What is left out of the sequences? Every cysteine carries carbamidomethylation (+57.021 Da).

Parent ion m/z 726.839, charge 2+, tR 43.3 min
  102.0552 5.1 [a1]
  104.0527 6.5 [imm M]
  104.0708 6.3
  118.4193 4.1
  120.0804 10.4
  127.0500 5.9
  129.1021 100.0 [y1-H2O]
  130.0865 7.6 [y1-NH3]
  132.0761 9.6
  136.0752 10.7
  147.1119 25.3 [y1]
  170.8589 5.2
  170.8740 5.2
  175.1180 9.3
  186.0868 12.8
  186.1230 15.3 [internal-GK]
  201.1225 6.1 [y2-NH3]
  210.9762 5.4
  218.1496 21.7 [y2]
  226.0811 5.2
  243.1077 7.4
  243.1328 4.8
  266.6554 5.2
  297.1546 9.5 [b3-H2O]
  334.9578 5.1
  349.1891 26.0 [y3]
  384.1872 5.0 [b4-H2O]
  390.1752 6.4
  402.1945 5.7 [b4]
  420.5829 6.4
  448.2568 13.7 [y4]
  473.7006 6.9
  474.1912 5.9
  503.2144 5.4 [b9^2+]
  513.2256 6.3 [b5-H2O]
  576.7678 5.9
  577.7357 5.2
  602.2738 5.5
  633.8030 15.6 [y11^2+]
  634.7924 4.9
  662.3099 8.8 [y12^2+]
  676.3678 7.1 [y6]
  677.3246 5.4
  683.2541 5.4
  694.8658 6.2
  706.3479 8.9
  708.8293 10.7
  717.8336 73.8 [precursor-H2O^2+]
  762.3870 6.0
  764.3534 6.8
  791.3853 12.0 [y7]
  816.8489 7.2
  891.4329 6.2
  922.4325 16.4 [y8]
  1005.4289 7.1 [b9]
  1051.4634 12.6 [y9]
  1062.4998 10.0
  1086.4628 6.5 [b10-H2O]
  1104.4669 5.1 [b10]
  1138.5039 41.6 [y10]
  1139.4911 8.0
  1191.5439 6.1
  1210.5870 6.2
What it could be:
- EGKSEMDEVVMAK	99%
PTMs: none
Chemical formula: C59H101N15O23S2
Bond coverage: 11 of 12
Neutral mass: 1451.663 Da
Residues whose order the peaks leave open: E8-V9

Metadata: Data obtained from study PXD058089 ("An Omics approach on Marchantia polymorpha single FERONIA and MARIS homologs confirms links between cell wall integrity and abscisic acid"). The sample originates from Marchantia polymorpha. The digesting enzyme was trypsin. MS/MS on Q Exactive Plus, fragmentation by HCD.